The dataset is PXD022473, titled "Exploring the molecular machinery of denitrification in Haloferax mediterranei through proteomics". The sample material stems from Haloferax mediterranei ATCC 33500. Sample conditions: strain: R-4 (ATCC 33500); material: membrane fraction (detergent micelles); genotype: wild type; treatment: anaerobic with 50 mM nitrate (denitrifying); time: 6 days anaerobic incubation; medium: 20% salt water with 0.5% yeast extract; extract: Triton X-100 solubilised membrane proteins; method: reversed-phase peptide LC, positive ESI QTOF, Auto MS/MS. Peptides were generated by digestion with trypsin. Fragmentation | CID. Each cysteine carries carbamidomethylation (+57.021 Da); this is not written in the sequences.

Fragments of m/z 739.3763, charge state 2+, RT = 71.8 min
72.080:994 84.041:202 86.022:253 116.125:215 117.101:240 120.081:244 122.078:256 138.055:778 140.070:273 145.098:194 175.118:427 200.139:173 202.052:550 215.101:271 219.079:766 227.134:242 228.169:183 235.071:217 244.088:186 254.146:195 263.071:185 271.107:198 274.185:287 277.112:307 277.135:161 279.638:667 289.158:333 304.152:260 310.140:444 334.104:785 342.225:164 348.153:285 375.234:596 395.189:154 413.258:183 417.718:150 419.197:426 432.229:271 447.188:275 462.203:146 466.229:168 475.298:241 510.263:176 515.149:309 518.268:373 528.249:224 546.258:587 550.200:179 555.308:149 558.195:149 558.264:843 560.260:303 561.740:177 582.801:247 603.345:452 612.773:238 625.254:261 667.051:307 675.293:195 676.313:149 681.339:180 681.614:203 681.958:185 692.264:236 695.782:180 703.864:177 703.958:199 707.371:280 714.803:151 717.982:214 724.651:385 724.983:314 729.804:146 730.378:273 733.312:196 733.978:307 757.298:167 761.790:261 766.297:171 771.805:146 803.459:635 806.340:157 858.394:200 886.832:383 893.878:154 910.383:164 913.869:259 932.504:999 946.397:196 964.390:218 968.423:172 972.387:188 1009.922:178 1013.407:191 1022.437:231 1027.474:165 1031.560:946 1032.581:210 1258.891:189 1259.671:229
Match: AM[+15.9949]DLVETVEVTVR
How sure: probable
Could also be: -
Modified residues: oxidation on M2; Formula: C62H108N16O23S; Calculated monoisotopic mass: 1476.7494 Da; Precursor error: -7.7 ppm; Share of listed intensity explained: 32%; Backbone bonds with an ion: 10 of 12; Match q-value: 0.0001; Source protein: DUF4399 domain-containing protein (HFX_1494, I3R4P2); Protein positions: 165-177; Neutral mass: 1476.738 Da
Assigned peaks:
932.504	y8
72.080	immonium V
1031.560	y9
334.104	b3
219.079	b2
803.459	y7
375.234	y3
546.258	b5
603.345	y5
175.118	y1
419.197	a4
274.185	y2
447.188	b4
730.378	precursor-H2O++
1259.671	y11
528.249	b5-H2O
675.293	b6
703.864	y12++